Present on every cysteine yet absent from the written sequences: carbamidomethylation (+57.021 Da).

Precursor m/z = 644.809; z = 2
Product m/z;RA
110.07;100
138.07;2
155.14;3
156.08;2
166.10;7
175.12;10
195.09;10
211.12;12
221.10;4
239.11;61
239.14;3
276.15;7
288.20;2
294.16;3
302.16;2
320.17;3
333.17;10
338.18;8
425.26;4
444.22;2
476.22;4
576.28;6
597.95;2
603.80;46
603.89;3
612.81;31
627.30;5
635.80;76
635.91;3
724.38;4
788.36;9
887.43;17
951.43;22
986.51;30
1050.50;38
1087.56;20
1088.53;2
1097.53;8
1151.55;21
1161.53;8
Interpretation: HTVYSM[Oxidation]EHIR 99%
PTMs: oxidation on M6
Bond coverage: 7 of 9
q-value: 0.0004
From protein: Alpha-actinin-3 (Actn3, O88990)
Protein's organism: Mus musculus
Residues whose order the peaks leave open: S5-E7
Interpreted peaks:
110.07,immonium H
635.80,parent-H2O++
239.11,b2
1050.50,y8
612.81,parent-CH4SO++
986.51,y8-CH4SO
951.43,y7
1151.55,y9
1087.56,y9-CH4SO
887.43,y7-CH4SO
211.12,a2
175.12,y1
788.36,y6
338.18,b3
576.28,y9++
425.26,y3
221.10,b2-H2O
724.38,y6-CH4SO
476.22,y7++
320.17,b3-H2O
288.20,y2

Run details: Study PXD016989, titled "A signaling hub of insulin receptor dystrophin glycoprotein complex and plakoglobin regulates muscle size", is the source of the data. Taxonomy: Mus musculus. The study asks how plakoglobin, the dystrophin glycoprotein complex and the insulin receptor form a signaling assembly that controls mouse skeletal muscle size. Plakoglobin-containing protein complexes from mouse muscle were purified by chromatography (gel filtration, anion exchange or 6His-plakoglobin pull-down), separated by SDS-PAGE and identified by mass spectrometry. Experimental condition: extract: anion exchange (Resource Q) protein complex fraction, SDS-PAGE lane in-gel digest. Digestion enzyme: trypsin. Acquisition details: instrument Q Exactive, fragmentation HCD.